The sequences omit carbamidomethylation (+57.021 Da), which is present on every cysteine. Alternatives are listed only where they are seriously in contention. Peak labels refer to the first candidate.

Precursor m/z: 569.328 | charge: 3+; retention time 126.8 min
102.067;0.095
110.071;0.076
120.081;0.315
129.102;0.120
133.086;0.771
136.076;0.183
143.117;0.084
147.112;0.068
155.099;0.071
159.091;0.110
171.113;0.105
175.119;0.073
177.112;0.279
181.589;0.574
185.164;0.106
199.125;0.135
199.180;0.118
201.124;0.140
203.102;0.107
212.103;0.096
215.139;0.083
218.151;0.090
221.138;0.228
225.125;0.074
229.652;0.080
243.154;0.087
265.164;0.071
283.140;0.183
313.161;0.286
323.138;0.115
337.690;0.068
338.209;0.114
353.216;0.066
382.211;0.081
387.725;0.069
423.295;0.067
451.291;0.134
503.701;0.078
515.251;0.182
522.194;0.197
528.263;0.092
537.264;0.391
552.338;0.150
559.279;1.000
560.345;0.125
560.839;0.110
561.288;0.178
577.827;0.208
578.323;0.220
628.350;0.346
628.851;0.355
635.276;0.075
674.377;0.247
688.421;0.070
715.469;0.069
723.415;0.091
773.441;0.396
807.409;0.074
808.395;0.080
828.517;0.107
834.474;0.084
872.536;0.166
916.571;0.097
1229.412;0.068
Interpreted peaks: 147.112 y1, 218.151 y2, 561.288 y5, 674.377 y6, 337.690 y6(2+), 773.441 y7, 577.827 y11(2+), 628.350 y12(2+), 225.125 b2, 338.209 b3, 451.291 b4, 552.338 b5, 834.474 b8, 129.102 y1-H2O, 201.124 y2-NH3, 423.295 a4, 283.140 PNA internal, 382.211 PNAV internal, 578.323 y11(2+) M+1, 628.851 y12(2+) M+1
Top hit: (pyro)-QLLLTPNAVVIVEDAK, very strong, 99%
Chemical formula: C78H132N18O24; Intensity explained: 31%; Bond coverage: 10 of 15; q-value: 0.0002; Protein: Unconventional myosin-Ic (MYO1C, O00159); Protein positions: 939-954; Protein's organism: Homo sapiens; Measured neutral mass: 1704.962 Da; Order not shown by the fragments: Q1-L2, P6-A8, V12-D14

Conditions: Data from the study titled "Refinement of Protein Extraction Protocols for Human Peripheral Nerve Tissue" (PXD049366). The sample material stems from Homo sapiens. The sample: material: sural nerve tissue, fresh frozen; extract: RIPA buffer then 8 M urea, Bullet Blender; dose: 4700 µg tissue. Protease for the digest: trypsin. Data were collected with HCD fragmentation on Orbitrap Eclipse.